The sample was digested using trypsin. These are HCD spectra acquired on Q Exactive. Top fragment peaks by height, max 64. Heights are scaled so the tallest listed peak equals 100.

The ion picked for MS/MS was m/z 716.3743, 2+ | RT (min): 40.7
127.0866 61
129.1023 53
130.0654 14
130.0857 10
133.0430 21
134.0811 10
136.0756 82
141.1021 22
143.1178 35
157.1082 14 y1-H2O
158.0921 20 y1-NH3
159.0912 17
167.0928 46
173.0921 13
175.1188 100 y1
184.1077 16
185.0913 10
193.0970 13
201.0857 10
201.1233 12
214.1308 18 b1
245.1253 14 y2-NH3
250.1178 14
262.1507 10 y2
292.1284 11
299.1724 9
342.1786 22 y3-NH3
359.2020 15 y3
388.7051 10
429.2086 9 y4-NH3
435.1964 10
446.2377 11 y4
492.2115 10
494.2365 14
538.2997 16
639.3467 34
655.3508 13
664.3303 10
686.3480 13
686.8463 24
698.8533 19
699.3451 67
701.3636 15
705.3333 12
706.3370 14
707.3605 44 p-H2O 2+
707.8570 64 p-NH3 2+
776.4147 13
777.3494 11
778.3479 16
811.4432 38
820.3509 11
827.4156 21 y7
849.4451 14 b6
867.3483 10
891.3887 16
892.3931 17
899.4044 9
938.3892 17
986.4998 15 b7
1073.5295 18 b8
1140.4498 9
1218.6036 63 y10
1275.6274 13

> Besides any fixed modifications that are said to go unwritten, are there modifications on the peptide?
The answer is yes: carbamidomethylation on the N-terminus.

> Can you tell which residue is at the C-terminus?
R, arginine.

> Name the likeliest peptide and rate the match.
  [Carbamidomethyl]-RPFFPFHSPSR 85%

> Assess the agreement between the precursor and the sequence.
With a calculated m/z of 716.3677, the error comes to +9.3 ppm.